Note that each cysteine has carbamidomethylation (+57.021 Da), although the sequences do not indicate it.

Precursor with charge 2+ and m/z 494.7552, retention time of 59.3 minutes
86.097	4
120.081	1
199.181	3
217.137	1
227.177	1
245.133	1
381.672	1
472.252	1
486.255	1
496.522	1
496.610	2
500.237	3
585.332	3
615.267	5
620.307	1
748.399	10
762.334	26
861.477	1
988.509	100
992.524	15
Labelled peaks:
y4+: 500.237
y5+: 615.267
y6+: 762.334
y6++: 381.672
b2+: 227.177
b5+: 620.307
a2+: 199.181
precursor+: 988.509
imm(L/I): 86.097
imm(F): 120.081
Sequence: LLFDMHGR
Match confidence: 99%
Modifications: none
Chemical formula: C44H69N13O11S
Precursor mass error: -0.2 ppm
Bond coverage: 4 of 7
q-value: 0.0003
Order taken from the database: H6-R8

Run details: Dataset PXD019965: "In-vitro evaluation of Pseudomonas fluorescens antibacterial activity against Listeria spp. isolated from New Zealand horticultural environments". The biological source of the sample is Pseudomonas fluorescens. Recorded for this sample: material: cells; medium: BHI broth; time: 24 h growth; extract: whole-cell lysate, tryptic digest. Enzyme: trypsin. Note that the instrument was TripleTOF 6600.